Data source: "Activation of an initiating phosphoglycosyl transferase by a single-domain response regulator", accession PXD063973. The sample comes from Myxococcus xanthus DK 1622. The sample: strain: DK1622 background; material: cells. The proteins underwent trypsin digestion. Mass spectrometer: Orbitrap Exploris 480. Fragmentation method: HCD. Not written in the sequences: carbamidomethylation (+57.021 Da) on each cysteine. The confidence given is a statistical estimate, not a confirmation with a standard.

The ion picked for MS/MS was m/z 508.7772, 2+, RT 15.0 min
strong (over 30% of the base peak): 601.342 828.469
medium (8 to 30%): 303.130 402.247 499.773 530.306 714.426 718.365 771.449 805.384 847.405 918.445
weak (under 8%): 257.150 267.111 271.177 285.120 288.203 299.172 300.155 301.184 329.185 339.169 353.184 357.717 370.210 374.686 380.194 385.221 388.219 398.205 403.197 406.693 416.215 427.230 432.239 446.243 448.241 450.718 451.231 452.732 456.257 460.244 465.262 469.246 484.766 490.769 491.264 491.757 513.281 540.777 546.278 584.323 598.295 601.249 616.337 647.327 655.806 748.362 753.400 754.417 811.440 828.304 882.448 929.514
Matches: {"STGGLAQNLR": "almost certain, 99%"}
Elemental formula: C41H73N15O15 | Organism: Myxococcus xanthus | Neutral mass: 1015.540 Da
Peak labels: 288.20 (y2), 402.25 (y3), 530.31 (y4), 601.34 (y5), 714.43 (y6), 357.72 (y6++), 771.45 (y7), 828.47 (y8), 929.51 (y9), 465.26 (y9++), 303.13 (b4), 416.22 (b5), 271.18 (y2-NH3), 385.22 (y3-NH3), 513.28 (y4-NH3), 754.42 (y7-NH3), 811.44 (y8-NH3), 456.26 (y9-H2O++), 285.12 (b4-H2O), 398.21 (b5-H2O), 469.25 (b6-H2O), 388.22 (a5), 499.77 (parent-H2O++), 299.17 (int GGLA), 329.19 (int TGGL), 370.21 (int GLAQ), 427.23 (int LAQN)
Another precursor seems to contribute: VAEATNWAR, 2+, precursor 509.26. Ions: 300.16 (b3), 432.24 (y3), 546.28 (y4), 647.33 (y5), 718.37 (y6), 847.41 (y7), 918.45 (y8)